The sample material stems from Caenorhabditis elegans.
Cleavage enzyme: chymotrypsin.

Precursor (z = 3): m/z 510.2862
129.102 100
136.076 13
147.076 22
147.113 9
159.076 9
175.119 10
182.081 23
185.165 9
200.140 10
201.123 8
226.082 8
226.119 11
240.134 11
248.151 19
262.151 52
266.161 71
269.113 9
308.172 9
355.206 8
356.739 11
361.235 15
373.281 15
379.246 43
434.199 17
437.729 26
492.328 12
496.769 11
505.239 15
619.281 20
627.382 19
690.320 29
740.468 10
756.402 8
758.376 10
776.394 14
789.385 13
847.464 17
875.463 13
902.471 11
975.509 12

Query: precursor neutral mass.
Multiplying (m/z − 1.00728) by 3 gives a neutral mass of 1527.837 Da.

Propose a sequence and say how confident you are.
* VGKDKVIVANAGDSR: 99%

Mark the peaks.
129.102: a2
175.119: y1
262.151: y2
434.199: y4
505.239: y5
619.281: y6
627.382: b6
690.320: y7
740.468: b7
789.385: y8
902.471: y9

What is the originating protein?
Protein phosphatase ppm-1.G (ppm-1.G, P49595), residues 324 to 338.

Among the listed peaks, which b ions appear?
b6 and b7.

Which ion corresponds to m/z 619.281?
The peak at m/z 619.281 comes from y6, that is, the last 6 residues (NAGDSR), charge 1+.

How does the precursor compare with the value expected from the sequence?
The expected m/z is 510.2862, making the error -0.1 ppm.